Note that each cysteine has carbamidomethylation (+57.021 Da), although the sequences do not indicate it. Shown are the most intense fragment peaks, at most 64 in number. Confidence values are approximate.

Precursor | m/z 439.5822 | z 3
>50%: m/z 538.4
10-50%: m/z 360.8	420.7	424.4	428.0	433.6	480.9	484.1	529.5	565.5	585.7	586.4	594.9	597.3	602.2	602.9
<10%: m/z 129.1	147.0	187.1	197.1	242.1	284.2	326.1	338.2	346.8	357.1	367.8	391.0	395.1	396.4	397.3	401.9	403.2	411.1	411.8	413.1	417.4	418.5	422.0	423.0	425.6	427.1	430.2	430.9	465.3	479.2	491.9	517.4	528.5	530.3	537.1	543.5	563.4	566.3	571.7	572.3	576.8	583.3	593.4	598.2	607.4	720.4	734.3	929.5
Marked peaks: {"y_1 +Q": 147.0, "y_2 +H": 284.2, "y_3 +E": 413.1, "y_4 +A": 484.1, "y_5 +L": 597.3, "y_6 +H": 734.3, "y_6^2": 367.8, "y_7^2 +L": 424.4, "y_8^2 +I": 480.9, "y_9^2 +D": 538.4, "y_10^2 +K": 602.2, "b_2 +LK": 242.1, "b_3 +D": 357.1, "b_5 +IL": 583.3, "b_6 +H": 720.4, "b_6^2": 360.8, "b_7^2 +L": 417.4, "b_9^2 +AE": 517.4, "b_10^2 +H": 585.7, "y_1-H2O": 129.1, "y_3-H2O": 395.1, "y_9-H2O^2": 529.5, "b_5-H2O": 565.5, "precursor-H2O^3": 433.6, "b_5-H2O+i": 566.3, "y_5+i": 598.2}
Top candidate: LKDILHLAEHQ (prob. 0.99)
Theoretical neutral mass: 1315.7248 Da
Precursor error: -0.0 ppm
Matched intensity: 60%
Backbone bonds with an ion: 10 of 10
Neutral mass: 1315.725 Da
Order not shown by the fragments: none

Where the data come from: For these measurements the instrument was Orbitrap Fusion ETD and fragmentation was done by CID. Expect fragment mass errors of up to 0.5 m/z. No biological sample was used; the peptides were synthesised.